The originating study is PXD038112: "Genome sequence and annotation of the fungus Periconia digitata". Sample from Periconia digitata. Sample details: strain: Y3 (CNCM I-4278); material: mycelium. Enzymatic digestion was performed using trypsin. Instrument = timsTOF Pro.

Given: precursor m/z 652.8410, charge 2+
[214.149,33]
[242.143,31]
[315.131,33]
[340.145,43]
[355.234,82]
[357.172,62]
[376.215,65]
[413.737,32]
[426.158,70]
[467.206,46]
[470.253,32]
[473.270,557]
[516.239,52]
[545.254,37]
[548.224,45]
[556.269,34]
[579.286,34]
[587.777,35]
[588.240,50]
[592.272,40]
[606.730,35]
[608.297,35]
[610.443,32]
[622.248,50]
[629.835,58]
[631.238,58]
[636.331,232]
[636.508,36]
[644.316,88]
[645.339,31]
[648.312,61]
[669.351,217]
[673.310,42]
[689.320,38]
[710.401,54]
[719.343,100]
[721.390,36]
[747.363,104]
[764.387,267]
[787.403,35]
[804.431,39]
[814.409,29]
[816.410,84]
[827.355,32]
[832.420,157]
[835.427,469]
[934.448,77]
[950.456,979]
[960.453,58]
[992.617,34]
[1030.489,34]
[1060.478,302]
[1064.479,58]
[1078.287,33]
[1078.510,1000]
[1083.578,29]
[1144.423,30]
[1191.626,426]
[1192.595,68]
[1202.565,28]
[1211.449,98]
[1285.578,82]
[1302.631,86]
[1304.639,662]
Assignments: 1078.510 [y9]; 950.456 [y8]; 473.270 [y4]; 835.427 [y7]; 764.387 [y6]; 636.331 [y5]; 669.351 [b6]; 832.420 [b7]; 747.363 [y6-NH3]; 355.234 [b3]; 376.215 [y3]; 357.172 [int LQD]; 587.777 [y10-NH3²⁺]; 470.253 [b4]; 814.409 [b7-H2O]
Peptide: ILQDAQYPQTK
Estimated probability: 99%
Modified residues: none
Chemical formula: C58H93N15O19
Share of listed intensity explained: 54%
Bond coverage: 7 of 10
Protein: Importin N-terminal domain-containing protein (PDIGIT_LOCUS11834, A0A9W4UM42)
Organism: Periconia digitata
Neutral mass: 1303.667 Da
Residues whose order the peaks leave open: Q9-K11